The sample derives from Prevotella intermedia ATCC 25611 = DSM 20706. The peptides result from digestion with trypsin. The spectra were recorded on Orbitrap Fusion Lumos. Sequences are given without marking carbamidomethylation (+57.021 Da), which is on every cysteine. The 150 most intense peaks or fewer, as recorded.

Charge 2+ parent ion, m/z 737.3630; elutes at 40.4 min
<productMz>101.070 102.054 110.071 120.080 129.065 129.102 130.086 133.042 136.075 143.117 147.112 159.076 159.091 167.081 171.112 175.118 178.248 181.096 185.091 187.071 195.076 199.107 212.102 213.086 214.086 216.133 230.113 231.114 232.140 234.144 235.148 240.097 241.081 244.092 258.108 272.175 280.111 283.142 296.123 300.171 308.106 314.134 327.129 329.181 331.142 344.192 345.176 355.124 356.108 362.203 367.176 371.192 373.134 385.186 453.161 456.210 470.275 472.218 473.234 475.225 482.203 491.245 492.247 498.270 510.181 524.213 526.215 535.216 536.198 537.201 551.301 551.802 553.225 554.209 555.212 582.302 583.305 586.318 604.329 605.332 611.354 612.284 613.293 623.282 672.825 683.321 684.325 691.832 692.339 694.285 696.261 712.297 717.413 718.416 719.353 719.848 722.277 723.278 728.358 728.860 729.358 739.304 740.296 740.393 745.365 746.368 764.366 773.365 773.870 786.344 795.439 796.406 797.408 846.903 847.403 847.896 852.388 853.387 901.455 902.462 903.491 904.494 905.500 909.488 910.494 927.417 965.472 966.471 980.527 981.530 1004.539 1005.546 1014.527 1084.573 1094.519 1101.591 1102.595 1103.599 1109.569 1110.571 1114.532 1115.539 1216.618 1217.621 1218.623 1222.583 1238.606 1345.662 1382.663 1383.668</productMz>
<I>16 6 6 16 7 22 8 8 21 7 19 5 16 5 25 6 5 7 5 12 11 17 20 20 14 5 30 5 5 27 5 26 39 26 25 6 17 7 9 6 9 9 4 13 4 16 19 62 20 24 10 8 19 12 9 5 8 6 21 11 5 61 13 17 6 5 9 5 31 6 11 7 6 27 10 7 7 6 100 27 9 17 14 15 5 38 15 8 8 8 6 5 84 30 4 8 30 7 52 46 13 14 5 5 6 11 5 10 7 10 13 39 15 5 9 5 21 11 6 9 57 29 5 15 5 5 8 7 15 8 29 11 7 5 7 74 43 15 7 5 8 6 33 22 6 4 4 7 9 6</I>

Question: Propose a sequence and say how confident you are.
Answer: {"QEDPTWIIEQSK": 0.99}

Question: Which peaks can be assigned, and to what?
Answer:
147.112  y1
234.144  y2
362.203  y3
491.245  y4
604.329  y5
717.413  y6
903.491  y7
1004.539  y8
1101.591  y9
551.301  y9++
1216.618  y10
1345.662  y11
258.108  b2
373.134  b3
129.102  y1-H2O
130.086  y1-NH3
216.133  y2-H2O
344.192  y3-H2O
345.176  y3-NH3
473.234  y4-H2O
586.318  y5-H2O
1084.573  y9-NH3
240.097  b2-H2O
241.081  b2-NH3
355.124  b3-H2O
356.108  b3-NH3
453.161  b4-NH3
553.225  b5-H2O
554.209  b5-NH3
739.304  b6-H2O
852.388  b7-H2O
965.472  b8-H2O
1094.519  b9-H2O
101.070  a1
230.113  a2
728.358  prec-H2O++
171.112  internal-PT-CO
181.096  internal-PT-H2O
185.091  internal-DP-CO
199.107  internal-PT
213.086  internal-DP
272.175  internal-WI-CO
296.123  internal-DPT-H2O
300.171  internal-WI
314.134  internal-DPT
367.176  internal-PTW-H2O
371.192  internal-IEQ
385.186  internal-PTW
498.270  internal-PTWI
611.354  internal-PTWII
740.393  internal-PTWIIE
102.054  immonium E
159.091  immonium W
231.114  a2 isotope
235.148  y2 isotope
492.247  y4 isotope
551.802  y9++ isotope
555.212  b5-NH3 isotope
605.332  y5 isotope
718.416  y6 isotope
728.860  prec-H2O++ isotope
729.358  prec-H2O++ 2nd isotope
853.387  b7-H2O isotope
904.494  y7 isotope
905.500  y7 2nd isotope
966.471  b8-H2O isotope
1005.546  y8 isotope
1102.595  y9 isotope
1103.599  y9 2nd isotope
1217.621  y10 isotope
1218.623  y10 2nd isotope
Looks chimeric with: GEGLCFYGSEEAIIAHNEGR (3+), giving y1 175.118, b2 187.071, y2 232.140, b3 244.092, y4 475.225, y5 612.284, y6 683.321, y7 796.406, y8 909.488, y9 980.527, y10 1109.569, y11 1238.606, y13 1382.663